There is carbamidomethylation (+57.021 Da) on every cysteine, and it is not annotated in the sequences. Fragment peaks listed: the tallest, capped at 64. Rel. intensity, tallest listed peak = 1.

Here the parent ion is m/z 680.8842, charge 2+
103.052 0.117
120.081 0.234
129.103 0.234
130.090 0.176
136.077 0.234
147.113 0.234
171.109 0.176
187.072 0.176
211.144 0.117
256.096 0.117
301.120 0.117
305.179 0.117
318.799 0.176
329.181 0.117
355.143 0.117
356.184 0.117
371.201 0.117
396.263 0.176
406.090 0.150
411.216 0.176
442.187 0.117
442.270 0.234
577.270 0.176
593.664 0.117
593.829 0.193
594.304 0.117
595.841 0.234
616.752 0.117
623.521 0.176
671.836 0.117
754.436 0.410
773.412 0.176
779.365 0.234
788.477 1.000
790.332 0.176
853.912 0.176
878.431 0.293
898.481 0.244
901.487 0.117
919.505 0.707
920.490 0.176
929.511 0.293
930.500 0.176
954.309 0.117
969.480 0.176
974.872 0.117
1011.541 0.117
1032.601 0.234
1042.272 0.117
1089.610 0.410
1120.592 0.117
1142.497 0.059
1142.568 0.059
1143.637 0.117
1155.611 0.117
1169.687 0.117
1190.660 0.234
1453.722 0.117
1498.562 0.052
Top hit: AVTGLMGCLLVVK
Est. probability: 99%
Other contenders: -
Error: -5.9 ppm
Explained intensity: 32%
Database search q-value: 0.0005
Organism: Actinidia chinensis
Measured neutral mass: 1359.754 Da
Order not shown by the fragments: A1-V2, G7-V12
Fragment ions:
103.052 0.117 (none)
120.081 0.234 (none)
129.103 0.234 (y1-H2O)
130.090 0.176 (none)
136.077 0.234 (none)
147.113 0.234 (y1)
171.109 0.176 (none)
187.072 0.176 (none)
211.144 0.117 (none)
256.096 0.117 (none)
301.120 0.117 (none)
305.179 0.117 (none)
318.799 0.176 (none)
329.181 0.117 (b4)
355.143 0.117 (none)
356.184 0.117 (none)
371.201 0.117 (none)
396.263 0.176 (none)
406.090 0.150 (none)
411.216 0.176 (none)
442.187 0.117 (none)
442.270 0.234 (b5)
577.270 0.176 (none)
593.664 0.117 (none)
593.829 0.193 (none)
594.304 0.117 (none)
595.841 0.234 (y11^2+)
616.752 0.117 (none)
623.521 0.176 (none)
671.836 0.117 (none)
754.436 0.410 (none)
773.412 0.176 (none)
779.365 0.234 (none)
788.477 1.000 (y7)
790.332 0.176 (none)
853.912 0.176 (none)
878.431 0.293 (none)
898.481 0.244 (none)
901.487 0.117 (none)
919.505 0.707 (y8)
920.490 0.176 (none)
929.511 0.293 (none)
930.500 0.176 (none)
954.309 0.117 (none)
969.480 0.176 (none)
974.872 0.117 (none)
1011.541 0.117 (none)
1032.601 0.234 (y9)
1042.272 0.117 (none)
1089.610 0.410 (y10)
1120.592 0.117 (none)
1142.497 0.059 (none)
1142.568 0.059 (none)
1143.637 0.117 (none)
1155.611 0.117 (none)
1169.687 0.117 (none)
1190.660 0.234 (y11)
1453.722 0.117 (none)
1498.562 0.052 (none)

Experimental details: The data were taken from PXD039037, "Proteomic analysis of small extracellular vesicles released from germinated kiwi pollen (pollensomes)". Sampled organism(s): Actinidia chinensis. EVs pelleted by ultracentrifugation (100000 g) from germination medium, lysed in RIPA, S-trap trypsin digestion, RP-HPLC (C18 microflow) on TripleTOF 6600+, data-dependent acquisition (Top 30). Enzyme used for proteolysis: trypsin. The spectra were recorded on TripleTOF 6600.